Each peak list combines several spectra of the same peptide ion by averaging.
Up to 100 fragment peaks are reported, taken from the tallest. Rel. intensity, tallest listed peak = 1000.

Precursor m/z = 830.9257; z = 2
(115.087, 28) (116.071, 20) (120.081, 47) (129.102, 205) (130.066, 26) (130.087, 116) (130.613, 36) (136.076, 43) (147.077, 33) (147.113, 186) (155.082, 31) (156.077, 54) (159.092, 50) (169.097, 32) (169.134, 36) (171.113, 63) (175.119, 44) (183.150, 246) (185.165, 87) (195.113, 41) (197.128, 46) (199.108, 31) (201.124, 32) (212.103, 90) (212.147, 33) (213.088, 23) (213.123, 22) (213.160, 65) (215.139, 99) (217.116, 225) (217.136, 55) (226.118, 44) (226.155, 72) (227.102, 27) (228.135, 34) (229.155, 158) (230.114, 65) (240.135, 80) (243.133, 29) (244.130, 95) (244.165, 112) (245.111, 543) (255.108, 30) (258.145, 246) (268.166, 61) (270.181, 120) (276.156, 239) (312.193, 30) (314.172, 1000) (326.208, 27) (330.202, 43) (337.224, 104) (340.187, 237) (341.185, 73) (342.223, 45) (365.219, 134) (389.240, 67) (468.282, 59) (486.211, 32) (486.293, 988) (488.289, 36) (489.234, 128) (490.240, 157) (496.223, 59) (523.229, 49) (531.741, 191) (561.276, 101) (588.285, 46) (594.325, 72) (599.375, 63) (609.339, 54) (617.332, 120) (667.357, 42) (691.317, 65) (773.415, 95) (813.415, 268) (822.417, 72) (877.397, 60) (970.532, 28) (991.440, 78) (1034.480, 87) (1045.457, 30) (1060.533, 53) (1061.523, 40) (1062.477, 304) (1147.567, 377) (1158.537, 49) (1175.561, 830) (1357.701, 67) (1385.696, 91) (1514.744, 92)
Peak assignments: y1 +K (147.113) | y2 +E (276.156) | y3 +L (389.240) | y4 +P (486.293) | y5 +L (599.375) | y8 +WNA (970.532) | y12^2 (773.415) | b5 (691.317) | b6 +W (877.397) | b7 +N (991.440) | b7^2 (496.223) | b8 +A (1062.477) | b8^2 (531.741) | b9 +L (1175.561) | b9^2 (588.285) | b11 +PL (1385.696) | b12 +E (1514.744) | y1-H2O (129.102) | y1-NH3 (130.087) | y2-H2O (258.145) | y4-H2O (468.282) | b2-NH3 (255.108) | b8-NH3 (1045.457) | b8-NH3^2 (523.229) | b9-NH3 (1158.537) | a8 (1034.480) | a9 (1147.567) | a11 (1357.701) | parent-NH3^2 (822.417) | internal-PLE (340.187) | imm. Y (136.076) | imm. W (159.092) | internal-PLE iso1 (341.185)
Top hit: DRQQYWNALPLEK (prob. 99%)
Mods: none; Protein: UDP-N-acetylglucosamine--N-acetylmuramyl-(pentapeptide) pyrophosphoryl-undecaprenol N-acetylglucosamine transferase (murG, P17443); Protein's organism: Escherichia coli; Residues the ladder does not order: R2-Y5

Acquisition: Sample source (organism): Escherichia coli. The method of fragmentation was HCD.